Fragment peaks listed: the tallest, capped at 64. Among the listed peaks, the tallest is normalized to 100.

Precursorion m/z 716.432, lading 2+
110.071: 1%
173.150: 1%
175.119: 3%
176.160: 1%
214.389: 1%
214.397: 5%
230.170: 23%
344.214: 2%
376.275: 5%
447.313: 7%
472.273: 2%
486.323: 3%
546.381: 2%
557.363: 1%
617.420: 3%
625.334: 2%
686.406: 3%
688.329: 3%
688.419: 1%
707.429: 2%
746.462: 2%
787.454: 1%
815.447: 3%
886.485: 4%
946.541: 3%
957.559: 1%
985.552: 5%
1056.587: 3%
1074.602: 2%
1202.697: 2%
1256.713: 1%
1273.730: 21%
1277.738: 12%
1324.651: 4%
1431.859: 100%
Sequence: K[TMT6plex]QAEEAVAK[TMT6plex]
Posterior probability: 85%
Next best: [TMT6plex]-KQAEEAVAK[TMT6plex] (10%)
Explained intensity: 73%; Bond coverage: 8 of 8; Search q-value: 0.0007; Source protein: Envoplakin (EVPL, Q92817); Precursor neutral mass: 1430.849 Da
Interpreted peaks, taking the likeliest candidate:
tag ion 230.170
y1 376.275
y2 447.313
b2 486.323
y3 546.381
b3 557.363
y4 617.420
b4 686.406
p-H2O^2 707.429
y5 746.462
a5 787.454
b5 815.447
b6 886.485
y7 946.541
a7 957.559
b7 985.552
b8 1056.587
y8 1074.602
p 1431.859

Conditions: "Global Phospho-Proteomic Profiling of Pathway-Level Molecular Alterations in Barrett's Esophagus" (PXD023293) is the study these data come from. organism=Homo sapiens. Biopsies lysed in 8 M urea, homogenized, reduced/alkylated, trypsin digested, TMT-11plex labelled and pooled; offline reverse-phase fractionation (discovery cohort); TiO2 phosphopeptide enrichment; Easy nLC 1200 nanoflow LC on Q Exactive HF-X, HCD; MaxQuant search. Proteins were cut into peptides with trypsin. Spectra from Q Exactive HF-X. Note that fragments of known charge are reported as if singly charged.